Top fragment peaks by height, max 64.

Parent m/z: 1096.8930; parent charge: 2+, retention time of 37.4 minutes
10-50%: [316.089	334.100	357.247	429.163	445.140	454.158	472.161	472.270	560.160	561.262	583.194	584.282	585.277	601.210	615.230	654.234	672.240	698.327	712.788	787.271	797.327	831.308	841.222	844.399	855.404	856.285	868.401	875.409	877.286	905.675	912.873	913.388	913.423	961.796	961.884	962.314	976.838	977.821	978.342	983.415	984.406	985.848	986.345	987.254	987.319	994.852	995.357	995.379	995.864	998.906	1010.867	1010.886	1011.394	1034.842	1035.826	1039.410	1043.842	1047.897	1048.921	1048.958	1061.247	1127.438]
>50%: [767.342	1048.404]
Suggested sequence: GDPDSEADS(+79.97)IDS(+79.97)DQEDPLK
Match confidence: 0.99
Modifications: phosphorylation on S9 and phosphorylation on S12
Formula: C81H127N21O46P2
Calculated monoisotopic mass: 2191.7719 Da
From protein: KAT8 regulatory NSL complex subunit 2 (KANSL2, Q9H9L4)
Neutral mass: 2191.771 Da
Labelled peaks:
y3: 357.25
b5-H2O: 454.16
b5: 472.16
y4: 472.27
b6-H2O: 583.19
y5-NH3: 584.28
b6: 601.21
b7-H2O: 654.23
b7: 672.24
b8: 787.27
y7: 844.40
b9-H3PO4: 856.29
y8-H3PO4: 913.42
y17-H3PO4²⁺: 961.88
y17²⁺: 1010.87
y8: 1011.39
precursor-H3PO4²⁺: 1047.90
precursor-H3PO4²⁺ 13C: 1048.40

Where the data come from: Sampled organism(s): Homo sapiens. Proteins were proteolysed with trypsin. MS used: autoflex.